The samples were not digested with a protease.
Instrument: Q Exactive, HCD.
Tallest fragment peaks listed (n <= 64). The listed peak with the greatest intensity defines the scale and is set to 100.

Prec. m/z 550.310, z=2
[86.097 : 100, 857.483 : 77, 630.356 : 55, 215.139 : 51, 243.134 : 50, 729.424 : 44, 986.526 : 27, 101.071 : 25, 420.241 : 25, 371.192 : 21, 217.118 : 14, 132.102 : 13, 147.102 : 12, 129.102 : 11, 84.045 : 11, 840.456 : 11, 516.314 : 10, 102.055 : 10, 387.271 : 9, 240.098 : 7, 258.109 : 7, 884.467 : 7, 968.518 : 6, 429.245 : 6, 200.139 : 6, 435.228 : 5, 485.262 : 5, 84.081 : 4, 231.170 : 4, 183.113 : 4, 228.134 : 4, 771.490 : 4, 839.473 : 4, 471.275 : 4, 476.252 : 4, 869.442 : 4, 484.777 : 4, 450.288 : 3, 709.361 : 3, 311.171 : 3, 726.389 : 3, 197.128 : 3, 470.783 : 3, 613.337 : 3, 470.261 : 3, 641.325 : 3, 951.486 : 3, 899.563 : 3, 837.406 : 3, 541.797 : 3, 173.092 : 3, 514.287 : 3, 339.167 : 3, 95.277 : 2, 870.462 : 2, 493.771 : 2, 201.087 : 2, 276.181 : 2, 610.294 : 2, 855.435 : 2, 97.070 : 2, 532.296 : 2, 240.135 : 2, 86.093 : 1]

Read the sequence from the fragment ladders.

Given a precursor m/z of 550.310 and a charge of 2+, the neutral mass equals 1098.605 Da.

y-ion series, C-terminus onward, starting at 19.018 (water plus a proton):
y1 132.102: +113.084 = L/I
y2 231.170: +99.068 = V
y3 387.271: +156.101 = R
y4 516.314: +129.043 = E
y5 630.356: +114.042 = N
y6 729.424: +99.068 = V
y7 857.483: +128.059 = Q
y8 986.526: +129.043 = E
Subtracting the last y ion from MH+: 113.09 = L/I

The b-ion series, read from the N-terminus, with a start of 1.007 (one proton):
b2 243.134: +242.127 = a gap that could be E + L/I, or K + N
b3 371.192: +128.058 = Q
b4 470.261: +99.069 = V
b? 869.442: +399.181 = residues left unassigned
b? 968.518: +99.076 = V
MH+ less water exceeds the last b ion by 113.08, corresponding to L/I

The sequence assigned to this spectrum is IEQVNERVL, and its computed mass is 1098.603 Da. The steps do not tell L from I, so the letters chosen there are not shown by the ladders.

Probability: 0.99
Peak identities:
86.097  L/I immonium
857.483  y7+
630.356  y5+
215.139  a2+
243.134  b2+
729.424  y6+
986.526  y8+
101.071  Q immonium
420.241  y7-H2O++
371.192  b3+
132.102  y1+
84.045  E-H2O immonium
840.456  y7-NH3+
516.314  y4+
102.055  E immonium
387.271  y3+
240.098  int. EQ-H2O
258.109  int. EQ
968.518  b8+
429.245  y7++
200.139  int. QV-CO
435.228  b7++
231.170  y2+
228.134  int. QV
839.473  y7-H2O+
476.252  b8-NH3++
869.442  b7+
470.261  b4+
951.486  b8-NH3+
541.797  precursor-NH3++
493.771  y8++